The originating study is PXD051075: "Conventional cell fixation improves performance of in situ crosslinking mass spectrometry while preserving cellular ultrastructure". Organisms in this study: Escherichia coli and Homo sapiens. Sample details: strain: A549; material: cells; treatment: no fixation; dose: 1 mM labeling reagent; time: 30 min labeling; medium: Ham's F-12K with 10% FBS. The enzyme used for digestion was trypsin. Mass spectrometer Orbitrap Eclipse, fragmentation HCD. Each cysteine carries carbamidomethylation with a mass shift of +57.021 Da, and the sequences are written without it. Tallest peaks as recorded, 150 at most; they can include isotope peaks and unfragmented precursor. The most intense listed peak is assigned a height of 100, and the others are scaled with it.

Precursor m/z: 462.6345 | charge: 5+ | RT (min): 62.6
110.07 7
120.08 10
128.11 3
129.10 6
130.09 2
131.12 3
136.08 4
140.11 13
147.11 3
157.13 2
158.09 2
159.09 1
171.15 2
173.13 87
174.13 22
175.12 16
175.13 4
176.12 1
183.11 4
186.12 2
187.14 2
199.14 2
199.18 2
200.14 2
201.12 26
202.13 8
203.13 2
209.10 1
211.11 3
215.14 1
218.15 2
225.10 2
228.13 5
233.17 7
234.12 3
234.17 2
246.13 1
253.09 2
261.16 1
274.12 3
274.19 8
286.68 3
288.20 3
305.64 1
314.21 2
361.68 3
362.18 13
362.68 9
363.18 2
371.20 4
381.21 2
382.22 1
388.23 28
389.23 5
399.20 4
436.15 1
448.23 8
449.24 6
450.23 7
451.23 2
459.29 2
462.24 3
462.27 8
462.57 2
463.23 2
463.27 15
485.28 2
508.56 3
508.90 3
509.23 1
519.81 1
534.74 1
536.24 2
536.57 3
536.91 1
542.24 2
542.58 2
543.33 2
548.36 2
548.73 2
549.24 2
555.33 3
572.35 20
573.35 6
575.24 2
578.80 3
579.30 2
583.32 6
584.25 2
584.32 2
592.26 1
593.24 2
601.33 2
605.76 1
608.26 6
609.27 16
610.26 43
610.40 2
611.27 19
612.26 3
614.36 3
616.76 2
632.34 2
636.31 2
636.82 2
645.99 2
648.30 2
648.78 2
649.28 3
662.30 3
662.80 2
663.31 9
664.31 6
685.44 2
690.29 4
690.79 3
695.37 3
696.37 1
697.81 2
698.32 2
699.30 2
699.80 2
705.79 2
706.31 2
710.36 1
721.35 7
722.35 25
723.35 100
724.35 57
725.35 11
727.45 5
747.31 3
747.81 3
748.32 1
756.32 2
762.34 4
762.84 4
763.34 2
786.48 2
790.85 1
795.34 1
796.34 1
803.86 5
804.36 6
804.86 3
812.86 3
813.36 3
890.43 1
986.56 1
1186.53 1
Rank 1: LNFSHGTHEYHAETIK[Propionyl]NVR [90%]
PTMs: propionylation on K16
Elemental formula: C102H153N31O31
Error: +0.5 ppm
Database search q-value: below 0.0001
Order not fixed by the main ion series: L1-N2, F3-Y10
Peak labels: 388.23 y3 | 572.35 y4 | 175.12 y1 | 120.08 imm. F | 274.19 y2 | 110.07 imm. H | 804.36 b14-H2O^2 M+1 | 573.35 y4 M+1 | 803.86 b14-H2O^2 | 228.13 b2 | 389.23 y3 M+1 | 136.08 imm. Y | 371.20 y3-NH3 | 762.34 b13^2 | 762.84 b13^2 M+1 | 813.36 b14^2 M+1 | 555.33 y4-NH3 | 812.86 b14^2 | 508.90 b13^3 M+1 | 804.86 b14-H2O^2 M+2 | 286.68 y4^2 | 508.56 b13^3 | 211.11 b2-NH3 | 662.30 b11^2 | 662.80 b11^2 M+1 | 697.81 b12^2 | 786.48 y6 | 158.09 y1-NH3 | 685.44 y5 | 763.34 b13^2 M+2 | 542.58 b14^3 M+1 | 200.14 a2 | 698.32 b12^2 M+1 | 542.24 b14^3 | 176.12 y1 M+1 | 509.23 b13^3 M+2 | 986.56 y8 | 1186.53 b10